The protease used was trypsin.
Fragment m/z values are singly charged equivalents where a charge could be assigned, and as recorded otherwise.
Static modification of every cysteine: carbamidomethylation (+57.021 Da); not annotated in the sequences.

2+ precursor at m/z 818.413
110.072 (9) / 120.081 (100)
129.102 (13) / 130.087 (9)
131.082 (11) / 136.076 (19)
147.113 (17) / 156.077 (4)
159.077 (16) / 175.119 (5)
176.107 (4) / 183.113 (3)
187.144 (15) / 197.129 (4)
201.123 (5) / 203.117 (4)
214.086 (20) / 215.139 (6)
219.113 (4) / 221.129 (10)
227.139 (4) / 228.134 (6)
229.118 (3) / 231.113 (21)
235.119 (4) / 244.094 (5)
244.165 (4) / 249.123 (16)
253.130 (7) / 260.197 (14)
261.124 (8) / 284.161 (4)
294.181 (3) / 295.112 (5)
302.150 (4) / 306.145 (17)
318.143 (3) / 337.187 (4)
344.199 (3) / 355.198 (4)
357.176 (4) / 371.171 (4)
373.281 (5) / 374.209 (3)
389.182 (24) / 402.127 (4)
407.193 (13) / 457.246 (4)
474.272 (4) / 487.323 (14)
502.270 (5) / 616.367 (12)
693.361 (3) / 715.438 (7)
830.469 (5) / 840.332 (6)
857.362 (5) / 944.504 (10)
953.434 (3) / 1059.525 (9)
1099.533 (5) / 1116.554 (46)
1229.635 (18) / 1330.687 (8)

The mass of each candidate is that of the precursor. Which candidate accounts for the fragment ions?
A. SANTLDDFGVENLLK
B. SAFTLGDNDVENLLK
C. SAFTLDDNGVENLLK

B, that is, SAFTLGDNDVENLLK. Match counts for b and y ions: 7 for A, 15 for B and 12 for C.

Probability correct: 0.99
Explained peaks: {"120.081": "F immonium", "129.102": "y1-H2O+", "130.087": "y1-NH3+", "131.082": "a2+", "147.113": "y1+", "159.077": "b2+", "187.144": "int TL-CO", "197.129": "int TL-H2O", "201.123": "int VE-CO", "215.139": "int TL", "219.113": "int AF", "221.129": "int FT-CO", "228.134": "int NL", "229.118": "int VE", "231.113": "int FT-H2O", "244.094": "int EN", "249.123": "int FT", "260.197": "y2+", "306.145": "b3+", "357.176": "int ENL", "373.281": "y3+", "389.182": "b4-H2O+", "402.127": "int GDND", "407.193": "b4+", "487.323": "y4+", "502.270": "b5-H2O+", "616.367": "y5+", "715.438": "y6+", "830.469": "y7+", "944.504": "y8+", "1059.525": "y9+", "1099.533": "y10-NH3+", "1116.554": "y10+", "1229.635": "y11+", "1330.687": "y12+"}